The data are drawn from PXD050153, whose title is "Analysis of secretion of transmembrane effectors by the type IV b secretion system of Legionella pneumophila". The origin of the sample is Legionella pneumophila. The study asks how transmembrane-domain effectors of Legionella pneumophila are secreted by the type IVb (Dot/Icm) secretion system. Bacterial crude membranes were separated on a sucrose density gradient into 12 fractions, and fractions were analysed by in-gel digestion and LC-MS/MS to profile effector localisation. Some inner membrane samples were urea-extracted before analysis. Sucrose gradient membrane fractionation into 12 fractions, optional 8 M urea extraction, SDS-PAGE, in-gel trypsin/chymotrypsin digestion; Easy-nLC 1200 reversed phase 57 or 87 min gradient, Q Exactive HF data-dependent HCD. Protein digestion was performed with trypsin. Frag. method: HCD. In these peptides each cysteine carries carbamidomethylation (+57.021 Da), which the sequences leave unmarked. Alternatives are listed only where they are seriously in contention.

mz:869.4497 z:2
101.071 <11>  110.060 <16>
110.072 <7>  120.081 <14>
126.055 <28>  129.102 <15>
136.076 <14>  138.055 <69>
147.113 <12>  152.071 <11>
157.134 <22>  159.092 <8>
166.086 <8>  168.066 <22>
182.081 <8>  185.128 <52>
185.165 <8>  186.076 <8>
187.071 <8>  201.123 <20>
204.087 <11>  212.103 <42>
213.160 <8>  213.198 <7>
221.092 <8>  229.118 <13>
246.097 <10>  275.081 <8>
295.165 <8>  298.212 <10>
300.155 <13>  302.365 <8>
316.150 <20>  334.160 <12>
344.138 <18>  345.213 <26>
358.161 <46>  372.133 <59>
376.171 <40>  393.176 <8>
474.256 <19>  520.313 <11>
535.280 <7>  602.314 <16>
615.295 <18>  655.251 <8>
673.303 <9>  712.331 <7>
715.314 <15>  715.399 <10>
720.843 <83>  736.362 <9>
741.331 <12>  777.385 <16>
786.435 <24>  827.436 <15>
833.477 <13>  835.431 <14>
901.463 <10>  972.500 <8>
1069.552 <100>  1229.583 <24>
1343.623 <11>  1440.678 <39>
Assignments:
m/z 147.113: y1 +K
m/z 345.213: y3 +PT
m/z 474.256: y4 +E
m/z 602.314: y5 +Q
m/z 715.399: y6 +I
m/z 786.435: y7 +A
m/z 901.463: y8 +D
m/z 972.500: y9 +A
m/z 1069.552: y10 +P
m/z 535.280: y10^2+
m/z 1229.583: y11 +C
m/z 615.295: y11^2+
m/z 1343.623: y12 +N
m/z 1440.678: y13 +P
m/z 720.843: y13^2+
m/z 777.385: y14^2+ +L
m/z 185.128: b2 +AL
m/z 298.212: b3 +L
m/z 129.102: y1-H2O
m/z 712.331: y13-NH3^2+
m/z 157.134: a2
m/z 187.071: int(AD)
m/z 212.103: int(PN)
m/z 275.081: int(NC)
m/z 300.155: int(DAI)
m/z 372.133: int(PNC)
m/z 655.251: int(PNCPAD)
m/z 101.071: Q immonium
First choice: ALLPNCPADAIQEPTK
Reliability: 0.99
Modifications: only the fixed ones
Elemental formula: C75H124N20O25S
Precursor mass error: +4.7 ppm
Bonds covered: 13 of 15
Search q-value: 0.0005
From protein: MexH family multidrug efflux RND transporter periplasmic adaptor subunit (C3928_04330, A0A2S6F1G5)
Position in protein: 255-270
Organism: Legionella pneumophila
Precursor neutral mass: 1736.885 Da